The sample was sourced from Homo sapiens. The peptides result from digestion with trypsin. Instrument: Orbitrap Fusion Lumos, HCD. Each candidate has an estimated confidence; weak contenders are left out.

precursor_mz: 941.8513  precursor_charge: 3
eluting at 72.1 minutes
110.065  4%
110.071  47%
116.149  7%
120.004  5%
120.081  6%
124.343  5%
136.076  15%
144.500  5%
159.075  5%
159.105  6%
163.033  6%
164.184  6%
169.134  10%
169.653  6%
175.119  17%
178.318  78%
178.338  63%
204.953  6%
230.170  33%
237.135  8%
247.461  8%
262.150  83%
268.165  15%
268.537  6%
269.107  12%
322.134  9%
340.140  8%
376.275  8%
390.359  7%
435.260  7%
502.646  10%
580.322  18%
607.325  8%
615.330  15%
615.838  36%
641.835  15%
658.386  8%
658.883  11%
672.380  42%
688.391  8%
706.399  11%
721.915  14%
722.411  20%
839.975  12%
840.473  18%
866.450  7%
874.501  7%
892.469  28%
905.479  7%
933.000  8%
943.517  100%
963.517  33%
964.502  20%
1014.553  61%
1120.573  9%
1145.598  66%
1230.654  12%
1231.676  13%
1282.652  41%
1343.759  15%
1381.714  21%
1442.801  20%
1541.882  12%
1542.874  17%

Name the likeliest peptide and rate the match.
YQGK[TMT6plex]ADAPVALVVHMAPASVLVDSR
Conf.: 0.99

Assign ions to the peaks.
943.52 is y9, 262.15 is y2, 1145.60 is y11, 1014.55 is y10, 110.07 is imm H, 672.38 is b11^2+, 1282.65 is y12, 615.84 is b10^2+, 963.52 is b7, 230.17 is intact tag, 892.47 is b6, 1381.71 is y13, 1442.80 is b12, 722.41 is b12^2+ isotope, 840.47 is b14^2+ isotope, 580.32 is b9^2+, 175.12 is y1, 1542.87 is b13 isotope, 1343.76 is b11, 136.08 is imm Y, 268.17 is int(APV), 641.84 is y12^2+, 721.92 is b12^2+, 1230.65 is b10, 839.98 is b14^2+, 1541.88 is b13, 269.11 is int(HM), 706.40 is b4, 607.33 is b10-NH3^2+, 237.14 is int(VH), 688.39 is y6, 340.14 is int(HMA), 159.08 is int(AS)